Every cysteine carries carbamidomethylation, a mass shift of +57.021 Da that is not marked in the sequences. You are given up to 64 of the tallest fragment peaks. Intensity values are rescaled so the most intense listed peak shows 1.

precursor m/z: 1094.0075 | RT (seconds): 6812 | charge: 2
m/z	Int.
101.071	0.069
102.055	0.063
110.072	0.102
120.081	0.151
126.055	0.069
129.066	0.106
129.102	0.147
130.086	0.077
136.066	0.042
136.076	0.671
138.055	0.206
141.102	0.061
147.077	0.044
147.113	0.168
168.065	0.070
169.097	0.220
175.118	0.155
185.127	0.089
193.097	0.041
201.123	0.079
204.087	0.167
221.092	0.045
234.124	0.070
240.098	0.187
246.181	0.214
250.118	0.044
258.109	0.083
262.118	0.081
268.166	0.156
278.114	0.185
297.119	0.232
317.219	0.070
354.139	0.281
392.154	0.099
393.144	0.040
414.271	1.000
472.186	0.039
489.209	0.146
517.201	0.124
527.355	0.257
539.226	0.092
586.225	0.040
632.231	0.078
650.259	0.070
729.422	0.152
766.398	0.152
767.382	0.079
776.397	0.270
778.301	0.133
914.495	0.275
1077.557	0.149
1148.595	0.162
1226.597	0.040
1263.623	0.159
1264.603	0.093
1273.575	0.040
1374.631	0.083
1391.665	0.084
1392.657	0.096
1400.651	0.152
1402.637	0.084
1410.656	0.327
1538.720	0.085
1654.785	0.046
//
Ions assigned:
147.11: y1
246.18: y2
317.22: y3
414.27: y4
527.36: y5
729.42: y7
914.50: y9
1077.56: y10
1148.60: y11
1263.62: y12
258.11: b2
129.10: y1-H2O
130.09: y1-NH3
240.10: b2-H2O
297.12: b3-H2O
354.14: b4-H2O
517.20: b5-H2O
632.23: b6-NH3
102.06: a1
141.10: PA-CO internal
169.10: PA internal
193.10: GY-CO internal
221.09: GY internal
234.12: NF-CO internal
250.12: YN-CO internal
262.12: NF internal
268.17: PAV internal
278.11: YN internal
392.15: GGYN internal
101.07: imm Q
120.08: imm F
136.08: imm Y
What it could be:
- EQGGYNFQDAYGQSDLPAVK | very strong
Molecular formula: C96H139N25O34 | Calculated monoisotopic mass: 2185.9916 Da | Share of listed intensity explained: 63% | Source protein: Beta-1,4 N-acetylgalactosaminyltransferase 2 (B4GALNT2, Q8NHY0) | Taxon: Homo sapiens | Measured neutral mass: 2186.000 Da | Order taken from the database: E1-Q2, G3-Q8, G12-Q13, S14-D15

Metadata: The biological source of the sample is Homo sapiens. The sample: material: breast tumour tissue (FFPE) spiked with super-SILAC mix. Protein cleavage by trypsin. The fragmentation method was HCD.